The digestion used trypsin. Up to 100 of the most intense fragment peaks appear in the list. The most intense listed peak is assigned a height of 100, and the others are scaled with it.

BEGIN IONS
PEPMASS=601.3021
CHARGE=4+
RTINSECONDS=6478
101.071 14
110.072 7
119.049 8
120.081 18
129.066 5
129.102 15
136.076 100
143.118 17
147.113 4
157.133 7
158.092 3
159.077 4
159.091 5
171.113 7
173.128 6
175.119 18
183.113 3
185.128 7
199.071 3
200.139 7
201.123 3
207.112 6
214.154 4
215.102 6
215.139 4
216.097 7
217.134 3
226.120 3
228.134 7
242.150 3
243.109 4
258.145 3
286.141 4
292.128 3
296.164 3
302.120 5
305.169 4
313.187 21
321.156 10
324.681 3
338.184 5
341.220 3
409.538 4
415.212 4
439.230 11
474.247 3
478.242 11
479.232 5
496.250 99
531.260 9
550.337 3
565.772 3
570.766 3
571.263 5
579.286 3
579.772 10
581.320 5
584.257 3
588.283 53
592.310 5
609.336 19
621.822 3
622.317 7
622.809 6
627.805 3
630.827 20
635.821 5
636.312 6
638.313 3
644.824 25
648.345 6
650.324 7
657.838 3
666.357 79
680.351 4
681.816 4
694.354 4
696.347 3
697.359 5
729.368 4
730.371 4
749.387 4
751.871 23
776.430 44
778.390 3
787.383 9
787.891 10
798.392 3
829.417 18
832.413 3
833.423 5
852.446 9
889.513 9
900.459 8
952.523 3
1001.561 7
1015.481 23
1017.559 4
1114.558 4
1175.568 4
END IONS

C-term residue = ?
That is arginine (R).

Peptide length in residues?
Residues: 21.

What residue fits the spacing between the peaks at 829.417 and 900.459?
The residue mass of alanine (A) is 71.037, which matches the gap of 71.042.

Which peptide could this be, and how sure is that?
TNKFTHGFQNIVDAYGIGTYR (very strong, 99%)

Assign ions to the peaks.
101.071 (immonium Q) | 110.072 (immonium H) | 120.081 (immonium F) | 136.076 (immonium Y) | 143.118 (int(GI-28)) | 158.092 (y1-17) | 159.077 (int(GT)) | 171.113 (int(GI)) | 175.119 (y1) | 199.071 (b2-17) | 200.139 (int(NI-28)) | 215.102 (int(VD)) | 216.097 (b2) | 228.134 (int(NI)) | 243.109 (int(QN)) | 286.141 (int(VDA)) | 292.128 (int(AYG)) | 296.164 (y5-18(2+)) | 305.169 (y5(2+)) | 321.156 (y2-17) | 324.681 (y6-18(2+)) | 338.184 (y2) | 415.212 (y7(2+)) | 439.230 (y3) | 478.242 (y4-18) | 479.232 (y4-17) | 496.250 (y4) | 531.260 (b9(2+)) | 579.286 (b10-18(2+)) | 579.772 (b10-17(2+)) | 588.283 (b10(2+)) | 592.310 (b5) | 609.336 (y5) | 635.821 (b11-18(2+)) | 636.312 (b17(3+)) | 644.824 (b11(2+)) | 648.345 (y6-18) | 666.357 (y6) | 694.354 (b12(2+)) | 729.368 (b6) | 751.871 (b13(2+)) | 778.390 (b14-18(2+)) | 787.383 (b14(2+)) | 787.891 (b14(2+) isotope) | 829.417 (y7) | 900.459 (y8) | 1015.481 (y9) | 1114.558 (y10) | 1175.568 (b10)